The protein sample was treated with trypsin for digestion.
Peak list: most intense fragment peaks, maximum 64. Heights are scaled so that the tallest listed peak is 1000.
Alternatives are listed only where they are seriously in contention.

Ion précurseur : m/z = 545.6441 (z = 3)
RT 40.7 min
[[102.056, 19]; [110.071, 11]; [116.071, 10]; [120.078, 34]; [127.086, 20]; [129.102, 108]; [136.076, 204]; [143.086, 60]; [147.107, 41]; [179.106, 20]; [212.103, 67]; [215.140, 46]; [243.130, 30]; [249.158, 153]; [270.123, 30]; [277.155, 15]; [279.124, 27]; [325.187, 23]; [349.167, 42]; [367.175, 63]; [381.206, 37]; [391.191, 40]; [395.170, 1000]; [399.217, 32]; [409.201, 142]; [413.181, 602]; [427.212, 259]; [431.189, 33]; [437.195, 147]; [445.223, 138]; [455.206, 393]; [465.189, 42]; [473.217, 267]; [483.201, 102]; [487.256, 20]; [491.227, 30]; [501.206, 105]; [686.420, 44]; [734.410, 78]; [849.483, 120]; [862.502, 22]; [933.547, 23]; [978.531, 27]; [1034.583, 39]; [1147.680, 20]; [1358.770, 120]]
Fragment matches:
734.410 → y6
862.502 → y7
933.547 → y8
1034.583 → y9
1147.680 → y10
1358.770 → y12
277.155 → b2
129.102 → y1-18
116.071 → y2-17^2
249.158 → a2
102.056 → immonium E
120.078 → immonium F
136.076 → immonium Y
Possible peptides:
1. YIPNLTAKPFEITK - 0.80
2. YIPNLTAKPFELTK - 0.05
Precursor neutral mass: 1633.910 Da